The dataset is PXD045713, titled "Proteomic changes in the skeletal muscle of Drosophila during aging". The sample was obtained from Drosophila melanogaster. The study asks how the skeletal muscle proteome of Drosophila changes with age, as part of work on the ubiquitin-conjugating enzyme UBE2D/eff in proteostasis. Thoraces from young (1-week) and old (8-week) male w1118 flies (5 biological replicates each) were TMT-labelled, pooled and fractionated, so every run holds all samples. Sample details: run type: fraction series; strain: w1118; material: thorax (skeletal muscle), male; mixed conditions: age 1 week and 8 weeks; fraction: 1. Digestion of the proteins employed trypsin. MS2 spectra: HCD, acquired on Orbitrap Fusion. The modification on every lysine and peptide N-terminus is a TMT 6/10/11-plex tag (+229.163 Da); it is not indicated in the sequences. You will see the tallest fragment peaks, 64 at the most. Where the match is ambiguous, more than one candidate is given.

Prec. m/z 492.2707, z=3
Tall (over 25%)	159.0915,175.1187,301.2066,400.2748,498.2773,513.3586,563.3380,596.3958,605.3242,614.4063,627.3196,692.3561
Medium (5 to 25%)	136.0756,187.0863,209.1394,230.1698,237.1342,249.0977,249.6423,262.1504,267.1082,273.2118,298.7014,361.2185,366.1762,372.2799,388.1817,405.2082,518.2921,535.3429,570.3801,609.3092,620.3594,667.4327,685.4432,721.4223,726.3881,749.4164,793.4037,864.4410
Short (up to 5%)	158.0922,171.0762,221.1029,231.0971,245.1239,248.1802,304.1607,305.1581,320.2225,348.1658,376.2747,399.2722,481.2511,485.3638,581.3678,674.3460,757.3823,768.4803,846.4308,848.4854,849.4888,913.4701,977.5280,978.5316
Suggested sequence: AVYWVEHVSR
Conf.: 0.99
PTMs: only the fixed ones; Chemical formula: C66[13C]4H104N17[15N]O17; Calculated monoisotopic mass: 1473.7931 Da; Precursor mass error: -1.9 ppm; Intensity explained: 63%; Backbone bonds with an ion: 9 of 9; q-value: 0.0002; Organism: Drosophila melanogaster; Measured neutral mass: 1473.790 Da; Residues the ladder does not order: none
Ion assignments:
ion	m/z
imm. Y	136.0756
y1-NH3	158.0922
imm. W	159.0915
y1	175.1187
internal HV-CO	209.1394
whole tag	230.1698
internal HV	237.1342
y2-NH3	245.1239
internal EH-H2O	249.0977
y4++	249.6423
y2	262.1504
internal EH	267.1082
a1	273.2118
b1	301.2066
y5-H2O++	305.1581
internal VEH-H2O	348.1658
y3	361.2185
internal VEH	366.1762
a2	372.2799
b2	400.2748
y4-NH3	481.2511
y4	498.2773
a3	535.3429
b3	563.3380
y5-H2O	609.3092
y5	627.3196
a4	721.4223
y6	726.3881
b4	749.4164
b5	848.4854
b5 13C	849.4888
b6	977.5280
b6 13C	978.5316